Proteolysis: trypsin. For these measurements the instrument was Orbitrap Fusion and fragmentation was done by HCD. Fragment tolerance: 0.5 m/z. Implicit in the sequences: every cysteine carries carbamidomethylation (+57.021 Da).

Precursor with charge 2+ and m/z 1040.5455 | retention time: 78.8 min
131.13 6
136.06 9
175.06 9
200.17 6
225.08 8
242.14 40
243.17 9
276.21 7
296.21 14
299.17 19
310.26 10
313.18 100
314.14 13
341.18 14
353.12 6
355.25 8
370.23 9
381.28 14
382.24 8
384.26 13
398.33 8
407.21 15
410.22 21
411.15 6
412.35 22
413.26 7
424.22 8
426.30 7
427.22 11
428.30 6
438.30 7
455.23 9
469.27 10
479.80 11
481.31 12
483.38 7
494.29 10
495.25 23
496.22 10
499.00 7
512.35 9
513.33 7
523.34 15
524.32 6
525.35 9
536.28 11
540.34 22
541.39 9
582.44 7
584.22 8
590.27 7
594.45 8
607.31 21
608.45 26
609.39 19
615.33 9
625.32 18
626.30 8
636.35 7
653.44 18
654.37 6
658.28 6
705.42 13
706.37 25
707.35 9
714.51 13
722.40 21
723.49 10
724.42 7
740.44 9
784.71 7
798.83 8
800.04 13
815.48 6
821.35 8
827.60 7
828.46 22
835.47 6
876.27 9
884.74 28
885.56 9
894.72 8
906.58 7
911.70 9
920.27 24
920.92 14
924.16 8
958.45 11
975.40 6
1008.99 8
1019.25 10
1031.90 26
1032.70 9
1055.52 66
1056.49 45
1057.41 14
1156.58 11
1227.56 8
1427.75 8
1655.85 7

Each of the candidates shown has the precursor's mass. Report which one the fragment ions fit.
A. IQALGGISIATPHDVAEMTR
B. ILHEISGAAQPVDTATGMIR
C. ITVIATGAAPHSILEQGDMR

IQALGGISIATPHDVAEMTR, option A. Tally of matched b and y ions: 24 for A, 4 for B and 6 for C.

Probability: 99%
Identified fragments:
  175.06 y1+
  276.21 y2+
  407.21 y3+
  536.28 y4+
  607.31 y5+
  706.37 y6+
  821.35 y7+
  958.45 y8+
  1055.52 y9+
  1156.58 y10+
  1227.56 y11+
  1427.75 y13+
  714.51 y13++
  884.74 y17++
  920.27 y18++
  242.14 b2+
  313.18 b3+
  426.30 b4+
  483.38 b5+
  540.34 b6+
  653.44 b7+
  740.44 b8+
  590.27 y5-NH3+
  225.08 b2-NH3+
  296.21 b3-NH3+
  523.34 b6-NH3+
  636.35 b7-NH3+
  722.40 b8-H2O+
  835.47 b9-H2O+
  906.58 b10-H2O+
  1655.85 b17-H2O+
  398.33 a4+
  455.23 a5+
  512.35 a6+
  625.32 a7+
  524.32 b6-NH3+ M+1
  541.39 b6+ M+1
  654.37 b7+ M+1
  707.35 y6+ M+1
  1056.49 y9+ M+1